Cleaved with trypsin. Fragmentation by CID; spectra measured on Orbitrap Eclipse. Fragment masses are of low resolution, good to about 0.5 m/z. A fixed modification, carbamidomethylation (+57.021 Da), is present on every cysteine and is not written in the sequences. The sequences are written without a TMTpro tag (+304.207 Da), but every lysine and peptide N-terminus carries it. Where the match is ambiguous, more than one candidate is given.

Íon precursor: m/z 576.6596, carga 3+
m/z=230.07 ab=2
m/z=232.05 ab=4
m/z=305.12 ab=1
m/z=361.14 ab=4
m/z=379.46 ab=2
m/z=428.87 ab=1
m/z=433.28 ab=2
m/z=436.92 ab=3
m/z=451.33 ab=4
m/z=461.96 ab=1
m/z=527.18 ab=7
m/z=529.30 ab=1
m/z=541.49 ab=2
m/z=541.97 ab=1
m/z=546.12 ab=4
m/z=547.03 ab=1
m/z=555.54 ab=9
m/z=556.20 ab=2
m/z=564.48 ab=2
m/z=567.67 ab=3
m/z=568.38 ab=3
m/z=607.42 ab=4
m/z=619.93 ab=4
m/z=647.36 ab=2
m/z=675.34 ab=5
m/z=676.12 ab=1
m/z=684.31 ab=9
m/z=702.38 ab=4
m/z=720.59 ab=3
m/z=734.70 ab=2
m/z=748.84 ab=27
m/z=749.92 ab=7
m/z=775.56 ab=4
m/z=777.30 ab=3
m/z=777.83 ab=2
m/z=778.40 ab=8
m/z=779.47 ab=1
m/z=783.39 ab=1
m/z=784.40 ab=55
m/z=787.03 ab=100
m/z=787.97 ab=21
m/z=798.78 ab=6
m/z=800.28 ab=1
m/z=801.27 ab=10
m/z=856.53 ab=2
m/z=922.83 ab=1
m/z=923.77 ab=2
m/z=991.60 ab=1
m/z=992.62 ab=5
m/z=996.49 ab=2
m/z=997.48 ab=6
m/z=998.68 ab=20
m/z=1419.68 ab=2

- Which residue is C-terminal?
  Arginine [R].

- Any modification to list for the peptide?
  The answer is no.

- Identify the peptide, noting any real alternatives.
  1. LQEMKEEGR (99%)

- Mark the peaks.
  [(232.05, "y2"), (361.14, "y3"), (527.18, "y6^2"), (546.12, "b2"), (547.03, "b2+i"), (619.93, "b5^2"), (675.34, "b3"), (684.31, "b6^2"), (748.84, "b7^2"), (777.30, "b8^2")]

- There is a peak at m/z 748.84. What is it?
  The annotation at m/z 748.84 is b7^2, which stands for the first 7 residues (LQEMKEE), charge 2+.

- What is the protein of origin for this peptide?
  Solute carrier family 2, facilitated glucose transporter member 1 (Slc2a1, P17809), residues 241 to 249.